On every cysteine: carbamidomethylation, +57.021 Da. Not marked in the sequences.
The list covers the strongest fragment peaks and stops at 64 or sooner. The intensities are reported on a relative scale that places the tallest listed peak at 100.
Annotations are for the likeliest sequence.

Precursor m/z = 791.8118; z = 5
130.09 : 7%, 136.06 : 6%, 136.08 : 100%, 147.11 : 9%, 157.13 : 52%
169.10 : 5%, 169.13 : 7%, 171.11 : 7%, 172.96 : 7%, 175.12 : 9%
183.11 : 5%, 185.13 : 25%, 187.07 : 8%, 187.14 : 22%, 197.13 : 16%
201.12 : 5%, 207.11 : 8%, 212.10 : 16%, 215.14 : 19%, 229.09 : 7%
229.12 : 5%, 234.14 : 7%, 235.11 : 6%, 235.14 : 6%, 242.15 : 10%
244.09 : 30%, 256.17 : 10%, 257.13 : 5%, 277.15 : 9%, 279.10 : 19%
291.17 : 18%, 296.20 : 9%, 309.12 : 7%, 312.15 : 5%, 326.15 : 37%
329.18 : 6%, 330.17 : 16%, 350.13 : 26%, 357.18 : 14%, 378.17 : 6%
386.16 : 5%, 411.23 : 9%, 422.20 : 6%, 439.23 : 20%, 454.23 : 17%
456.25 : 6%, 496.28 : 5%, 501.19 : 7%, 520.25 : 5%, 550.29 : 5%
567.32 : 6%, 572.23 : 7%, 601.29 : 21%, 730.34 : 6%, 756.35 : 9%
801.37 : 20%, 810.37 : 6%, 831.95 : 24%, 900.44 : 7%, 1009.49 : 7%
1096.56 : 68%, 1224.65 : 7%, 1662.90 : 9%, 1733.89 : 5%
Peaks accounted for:
y1-NH3 130.09
immonium Y 136.08
y1 147.11
a2 157.13
internal-AP 169.10
internal-PV-CO 169.13
internal-AV 171.11
internal-VT-H2O 183.11
b2 185.13
internal-AD 187.07
internal-TL-CO 187.14
internal-PV 197.13
internal-VT 201.12
internal-AY-CO 207.11
internal-PN 212.10
internal-TL 215.14
internal-NN 229.09
internal-LD 229.12
y2 234.14
internal-AY 235.11
internal-AGL 242.15
internal-NE 244.09
b3 256.17
internal-AAN 257.13
internal-YL 277.15
internal-YD 279.10
y3 291.17
internal-PVV 296.20
internal-PNN 326.15
internal-TLD 330.17
internal-YDA 350.13
internal-ADAV 357.18
internal-VYD 378.17
internal-AANE 386.16
internal-PNNL 439.23
y4 454.23
y5 601.29
y6 730.34
b8 756.35
y7 801.37
b9-NH3 810.37
y15^2 831.95
y8 900.44
b11-H2O 1009.49
y10 1096.56
y11 1224.65
y15 1662.90
y16 1733.89
Sequence: AIAANEADAVTLDAGLVYDAYLAPNNLKPVVAEFYGSK at M+1
How sure: good, 90%
Runners-up: none
Modifications: none | Formula: C180H277N43O57 | Monoisotopic mass: 3953.0098 Da | Intensity explained: 89% | Neutral mass: 3954.023 Da (M+1 peak) | Stretches of unproven order: A1-I2, A4-D8, A9-L22, P24-L27, P29-V30

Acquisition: The biological material was derived from Homo sapiens. Recorded for this sample: material: aqueous humor; method: label-free shotgun LC-MS/MS, Q Exactive. Proteolysis was carried out with trypsin. The spectra were recorded with HCD fragmentation.